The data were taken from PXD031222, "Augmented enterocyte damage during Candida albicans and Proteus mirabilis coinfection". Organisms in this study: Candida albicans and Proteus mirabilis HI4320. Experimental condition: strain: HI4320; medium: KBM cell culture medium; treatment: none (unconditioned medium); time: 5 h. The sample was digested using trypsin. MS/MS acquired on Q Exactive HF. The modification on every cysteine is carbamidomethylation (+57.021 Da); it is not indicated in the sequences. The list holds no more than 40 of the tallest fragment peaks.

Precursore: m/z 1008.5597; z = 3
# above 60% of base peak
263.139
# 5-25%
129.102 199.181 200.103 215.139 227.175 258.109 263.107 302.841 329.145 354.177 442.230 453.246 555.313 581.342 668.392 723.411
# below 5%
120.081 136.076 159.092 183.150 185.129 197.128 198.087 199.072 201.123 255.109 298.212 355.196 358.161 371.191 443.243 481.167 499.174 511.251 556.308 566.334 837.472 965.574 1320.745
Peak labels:
y2 +PF: 263.139
b2 +II: 227.175
b3 +A: 298.212
b5 +QE: 555.313
b6 +L: 668.392
b8-NH3: 837.472
b9-NH3: 965.574
a2: 199.181
int(IA): 185.129
int(VP): 197.128
int(AQ): 200.103
int(LS): 201.123
int(IT): 215.139
int(QE): 258.109
int(AQE): 329.145
int(PQQ): 354.177
int(LDE): 358.161
int(QEL): 371.191
int(IAQE): 442.230
int(PQQV): 453.246
immonium F: 120.081
Rank 1: IIAQELSVKPQQVLSAITLLDEGNTVPF (about even, 60%); alternatively other (about even, 40%)